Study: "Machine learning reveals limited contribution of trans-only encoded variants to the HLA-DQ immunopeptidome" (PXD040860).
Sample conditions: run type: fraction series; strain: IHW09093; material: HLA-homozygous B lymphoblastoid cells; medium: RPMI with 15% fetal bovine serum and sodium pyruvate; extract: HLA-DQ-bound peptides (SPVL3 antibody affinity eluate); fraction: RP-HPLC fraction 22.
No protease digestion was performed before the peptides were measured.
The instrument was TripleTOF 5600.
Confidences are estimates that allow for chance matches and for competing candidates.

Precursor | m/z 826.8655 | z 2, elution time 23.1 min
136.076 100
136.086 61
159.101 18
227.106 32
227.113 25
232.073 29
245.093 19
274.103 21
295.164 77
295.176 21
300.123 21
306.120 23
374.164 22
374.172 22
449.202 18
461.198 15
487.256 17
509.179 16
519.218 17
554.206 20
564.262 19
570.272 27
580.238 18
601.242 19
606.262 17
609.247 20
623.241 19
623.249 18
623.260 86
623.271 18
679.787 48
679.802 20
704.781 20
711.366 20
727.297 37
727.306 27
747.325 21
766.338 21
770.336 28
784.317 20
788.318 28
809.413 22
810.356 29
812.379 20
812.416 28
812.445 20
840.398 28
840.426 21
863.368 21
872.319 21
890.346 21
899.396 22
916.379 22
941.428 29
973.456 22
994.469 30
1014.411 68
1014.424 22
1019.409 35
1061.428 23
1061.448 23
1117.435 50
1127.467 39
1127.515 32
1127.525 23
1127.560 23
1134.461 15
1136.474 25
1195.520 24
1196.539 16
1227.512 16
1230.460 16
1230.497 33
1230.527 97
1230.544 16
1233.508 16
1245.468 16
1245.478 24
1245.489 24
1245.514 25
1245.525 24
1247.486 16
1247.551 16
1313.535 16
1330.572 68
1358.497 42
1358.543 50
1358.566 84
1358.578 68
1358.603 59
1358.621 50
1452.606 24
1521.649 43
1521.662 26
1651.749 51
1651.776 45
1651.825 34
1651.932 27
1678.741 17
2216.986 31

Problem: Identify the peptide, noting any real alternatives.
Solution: IPEFSHETADCQYL
Posterior probability: 99%

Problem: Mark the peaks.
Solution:
136.076  Y immonium
295.164  y2
374.172  internal-PEF
461.198  internal-PEFS
487.256  b4
564.262  b10 2+
623.249  y5-H2O
679.787  b12 2+
711.366  b6
727.306  internal-PEFSHE
770.336  y13 2+
840.398  b7
941.428  b8
994.469  b9-H2O
1061.428  y9-H2O
1127.515  b10
1230.497  b11
1313.535  y11
1330.572  a12
1358.566  b12
1521.649  b13